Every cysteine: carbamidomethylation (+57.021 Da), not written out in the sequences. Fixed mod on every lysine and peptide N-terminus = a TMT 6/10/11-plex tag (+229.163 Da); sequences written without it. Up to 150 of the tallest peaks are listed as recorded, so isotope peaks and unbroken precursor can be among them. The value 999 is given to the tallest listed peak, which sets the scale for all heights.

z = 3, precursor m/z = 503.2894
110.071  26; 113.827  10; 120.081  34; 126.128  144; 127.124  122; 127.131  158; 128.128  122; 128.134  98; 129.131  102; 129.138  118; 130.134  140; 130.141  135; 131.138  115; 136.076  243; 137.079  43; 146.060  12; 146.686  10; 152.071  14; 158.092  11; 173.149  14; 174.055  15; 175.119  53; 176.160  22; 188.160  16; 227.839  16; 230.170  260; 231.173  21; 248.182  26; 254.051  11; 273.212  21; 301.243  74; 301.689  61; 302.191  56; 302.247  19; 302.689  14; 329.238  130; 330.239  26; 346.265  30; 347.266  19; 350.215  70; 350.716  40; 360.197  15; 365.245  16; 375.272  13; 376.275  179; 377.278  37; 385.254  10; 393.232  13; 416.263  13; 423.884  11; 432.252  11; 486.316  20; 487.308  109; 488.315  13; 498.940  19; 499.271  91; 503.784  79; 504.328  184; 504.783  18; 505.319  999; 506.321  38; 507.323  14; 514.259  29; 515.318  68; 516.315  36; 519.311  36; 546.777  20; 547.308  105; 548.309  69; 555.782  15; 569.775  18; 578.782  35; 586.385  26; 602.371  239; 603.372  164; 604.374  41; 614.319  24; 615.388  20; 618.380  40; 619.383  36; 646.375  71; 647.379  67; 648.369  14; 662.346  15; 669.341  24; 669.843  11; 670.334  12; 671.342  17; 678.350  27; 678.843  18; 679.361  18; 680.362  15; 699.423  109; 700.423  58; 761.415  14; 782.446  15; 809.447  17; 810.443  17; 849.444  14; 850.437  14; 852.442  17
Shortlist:
- VW(diox)VYPPEK [90%]
Modified residues: dioxidation on W2
Elemental formula: C67[13C]8H112N12[15N]2O18
Precursor mass error: -1.6 ppm
Intensity explained: 74%
Bond coverage: 7 of 7
Source protein: Hemopexin (HPX, P02790)
Organism: Homo sapiens
Residues the ladder does not order: none
Interpreted peaks:
tag reporter	126.13
tag reporter	127.12
tag reporter	127.13
tag reporter	128.13
tag reporter	128.13
tag reporter	129.13
tag reporter	129.14
tag reporter	130.13
tag reporter	130.14
tag reporter	131.14
imm. Y	136.08
imm. Y isotope	137.08
cleaved tag	230.17
cleaved tag isotope	231.17
a1	301.24
y3++	301.69
a1 isotope	302.25
b1	329.24
b1 isotope	330.24
y4++	350.22
y4++ isotope	350.72
y1	376.28
y1 isotope	377.28
y2-H2O	487.31
y2-H2O isotope	488.32
y2	505.32
y2 isotope	506.32
y2 2nd isotope	507.32
a2	519.31
b2	547.31
b2 isotope	548.31
y3	602.37
y3 isotope	603.37
y3 2nd isotope	604.37
a3	618.38
b3	646.38
y4	699.42
y4 isotope	700.42

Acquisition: The sample under study is from Homo sapiens. Conditions of this sample: material: vitreous humor. Digestion: trypsin. The instrument in this experiment was Orbitrap Exploris 480; ions were fragmented by HCD.